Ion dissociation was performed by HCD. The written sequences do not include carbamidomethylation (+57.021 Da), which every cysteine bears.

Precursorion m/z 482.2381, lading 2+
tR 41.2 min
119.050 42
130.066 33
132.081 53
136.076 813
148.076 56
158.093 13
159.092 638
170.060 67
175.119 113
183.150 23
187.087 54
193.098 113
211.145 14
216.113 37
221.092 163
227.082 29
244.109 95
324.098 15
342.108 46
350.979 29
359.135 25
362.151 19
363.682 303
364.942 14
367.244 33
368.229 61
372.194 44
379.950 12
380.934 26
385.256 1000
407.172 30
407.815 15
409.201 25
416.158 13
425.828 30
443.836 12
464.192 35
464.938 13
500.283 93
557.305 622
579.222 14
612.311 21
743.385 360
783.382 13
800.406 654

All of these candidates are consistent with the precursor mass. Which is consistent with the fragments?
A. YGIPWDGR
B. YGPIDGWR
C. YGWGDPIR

C

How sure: 99%
Annotation: Imm-Y (136.076), y1-17 (158.093), Imm-W (159.092), y1 (175.119), int PI-28 (183.150), a2 (193.098), int PI (211.145), int GW-28 (216.113), b2 (221.092), int GW (244.109), int WGD (359.135), y6-17^2 (363.682), y3-18 (367.244), y3-17 (368.229), y6^2 (372.194), y3 (385.256), b3 (407.172), int GWGD (416.158), b4 (464.192), y4 (500.283), y5 (557.305), b5 (579.222), y6 (743.385), y7-17 (783.382), y7 (800.406)